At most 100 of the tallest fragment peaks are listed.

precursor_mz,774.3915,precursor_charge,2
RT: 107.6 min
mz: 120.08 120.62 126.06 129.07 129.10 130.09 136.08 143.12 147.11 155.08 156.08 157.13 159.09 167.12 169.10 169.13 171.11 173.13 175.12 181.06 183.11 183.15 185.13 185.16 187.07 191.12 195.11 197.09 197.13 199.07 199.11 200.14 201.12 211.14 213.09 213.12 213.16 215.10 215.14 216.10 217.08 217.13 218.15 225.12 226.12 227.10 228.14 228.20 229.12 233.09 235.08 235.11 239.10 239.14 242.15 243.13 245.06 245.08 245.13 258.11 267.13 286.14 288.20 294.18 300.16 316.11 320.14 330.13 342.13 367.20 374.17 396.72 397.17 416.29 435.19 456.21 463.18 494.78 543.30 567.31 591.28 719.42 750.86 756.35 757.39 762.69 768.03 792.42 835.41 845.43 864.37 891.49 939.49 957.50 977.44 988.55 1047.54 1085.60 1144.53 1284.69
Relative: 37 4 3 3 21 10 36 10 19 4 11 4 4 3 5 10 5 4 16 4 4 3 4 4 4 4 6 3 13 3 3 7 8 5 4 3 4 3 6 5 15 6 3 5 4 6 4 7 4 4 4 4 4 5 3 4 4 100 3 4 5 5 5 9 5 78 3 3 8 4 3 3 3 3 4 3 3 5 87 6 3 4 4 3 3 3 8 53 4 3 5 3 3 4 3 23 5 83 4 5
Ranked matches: {"DEAFPPVPQSLGYK": "99%"}
Precursor error: +1.1 ppm
Neutral mass: 1546.768 Da
Residues the ladder does not order: D1-E2, P8-Q9, S10-L11, G12-Y13
Annotated peaks: b2+ at 245.08, y10++ at 543.30, y10+ at 1085.60, b3+ at 316.11, y7+ at 792.42, imm(F) at 120.08, imm(Y) at 136.08, y9+ at 988.55, y1-H2O+ at 129.10, y1+ at 147.11, a2+ at 217.08, int PV at 197.13, int LG-CO at 143.12, y1-NH3+ at 130.09, int PV-CO at 169.13, int PPV at 294.18, int SL at 201.12, int FP-CO at 217.13, y5+ at 567.31, int PP at 195.11, int LG at 171.11, int QS at 216.10, y9++ at 494.78, int SL-CO at 173.13, int PQ at 226.12, int SL-H2O at 183.11, y3+ at 367.20, a4+ at 435.19, y8+ at 891.49, b4+ at 463.18, y7++ at 396.72, int FP at 245.13, int PP-CO at 167.12

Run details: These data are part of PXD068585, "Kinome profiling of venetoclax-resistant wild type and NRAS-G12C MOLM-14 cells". Sample species: Homo sapiens. The study asks how acute myeloid leukemia cells become resistant to venetoclax and gilteritinib, with RAS pathway stimulation as the suspected cause. Kinome profiling by multiplexed kinase inhibitor bead enrichment compared MOLM-14 cells with wild type or G12C-mutant NRAS, either treatment-naive or venetoclax resistant. Sample details: strain: MOLM-14; material: cells; genotype: NRAS G12C; extract: multiplexed kinase inhibitor bead enrichment. Enzyme used for proteolysis: trypsin. How were the spectra acquired? On Q Exactive HF, using HCD.